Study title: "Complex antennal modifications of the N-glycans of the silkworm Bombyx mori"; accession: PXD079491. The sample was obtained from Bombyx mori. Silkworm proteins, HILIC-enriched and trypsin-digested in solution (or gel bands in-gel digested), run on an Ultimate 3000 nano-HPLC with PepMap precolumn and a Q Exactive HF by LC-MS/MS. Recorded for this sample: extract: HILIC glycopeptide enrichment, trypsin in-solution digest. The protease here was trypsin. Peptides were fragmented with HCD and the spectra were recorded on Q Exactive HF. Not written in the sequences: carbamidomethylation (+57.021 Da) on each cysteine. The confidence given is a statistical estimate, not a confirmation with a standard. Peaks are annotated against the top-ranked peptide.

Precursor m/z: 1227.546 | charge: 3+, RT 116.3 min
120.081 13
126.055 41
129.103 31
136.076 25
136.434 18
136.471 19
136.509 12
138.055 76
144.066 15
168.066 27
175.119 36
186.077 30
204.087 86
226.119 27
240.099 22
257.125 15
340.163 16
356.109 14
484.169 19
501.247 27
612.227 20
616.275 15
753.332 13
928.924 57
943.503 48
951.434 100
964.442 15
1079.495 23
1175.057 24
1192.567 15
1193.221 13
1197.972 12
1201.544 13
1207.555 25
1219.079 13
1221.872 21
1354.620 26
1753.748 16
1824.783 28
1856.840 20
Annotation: 175.119 is y1, 501.247 is y3, 616.275 is y4, 753.332 is y5, 951.434 is y7, 1079.495 is y8, 1207.555 is y9, 1354.620 is y10, 1856.840 is y14, 928.924 is y14^2, 964.442 is y15^2, 356.109 is b3, 484.169 is b4, 612.227 is b5, 1753.748 is b14, 1824.783 is b15, 1221.872 is precursor-17^3, 226.119 is internal PQ, 257.125 is internal QQ, 340.163 is internal PQN, 120.081 is imm F, 136.076 is imm Y
Possible sequences: {"[Gln->pyro-Glu]-QDEQQQDYTQQHQLAPQNYFQQPTHDYYR": "90%"}
PTMs: cyclisation to pyroglutamate on the N-terminus
Formula: C161H222N46O55
Calculated mass: 3679.5989 Da
Share of listed intensity explained: 53%
Cleavages seen: 13 of 28
Protein: DM13 domain-containing protein (A0A8R2M7C7)
Location: 431-459
Measured neutral mass: 3679.616 Da
Order not fixed by the main ion series: Q1-E3, Q6-L14, P16-Y19, P23-T24